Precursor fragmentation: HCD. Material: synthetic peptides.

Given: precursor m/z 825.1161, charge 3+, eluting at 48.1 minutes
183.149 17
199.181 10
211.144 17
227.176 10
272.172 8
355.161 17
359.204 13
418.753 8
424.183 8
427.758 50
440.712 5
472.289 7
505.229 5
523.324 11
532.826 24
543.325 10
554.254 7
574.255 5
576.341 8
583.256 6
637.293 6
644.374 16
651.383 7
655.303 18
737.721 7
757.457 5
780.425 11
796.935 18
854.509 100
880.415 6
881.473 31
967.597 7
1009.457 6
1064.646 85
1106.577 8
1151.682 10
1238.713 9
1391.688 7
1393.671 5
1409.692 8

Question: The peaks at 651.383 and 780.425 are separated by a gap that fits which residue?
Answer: The gap comes to 129.042. The residue that fits is glutamate (E), residue mass 129.043.

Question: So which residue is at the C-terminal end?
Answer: It is arginine (R).

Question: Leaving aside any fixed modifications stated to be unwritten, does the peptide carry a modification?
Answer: No, none.

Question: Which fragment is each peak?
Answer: y(2) +PR 272.172, y(3) +S 359.204, y(4) +L 472.289, y(5) +A 543.325, y(6) +T 644.374, y(7) +L 757.457, y(8) +P 854.509, y(8)^2 427.758, y(9) +L 967.597, y(10) +P 1064.646, y(10)^2 532.826, y(11) +S 1151.682, y(11)^2 576.341, y(12) +S 1238.713, y(16)^2 796.935, b(2) +LL 227.176, b(6) 523.324, b(8) +GA 651.383, b(9) +E 780.425, b(10) +T 881.473, b(13) +PGA 1106.577, b(16) +ESS 1409.692, y(8)-H2O^2 418.753, b(16)-H2O 1391.688, a(2) 199.181, LP-CO internal 183.149, LP internal 211.144, PGAE internal 355.161

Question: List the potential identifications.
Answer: LLPAGAGAETPGAESSPLPLTALSPR (99%)

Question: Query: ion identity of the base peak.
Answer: m/z 854.509 is due to y(8), that is, the last 8 residues (PLTALSPR), charge 1+.

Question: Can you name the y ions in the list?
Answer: y2, y3, y4, y5, y6, y7, y8, y9, y10, y11, y12 and y16.

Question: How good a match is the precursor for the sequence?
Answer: With a calculated m/z of 825.1147, the error comes to +1.6 ppm.

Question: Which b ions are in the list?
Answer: b2, b6, b8, b9, b10, b13 and b16.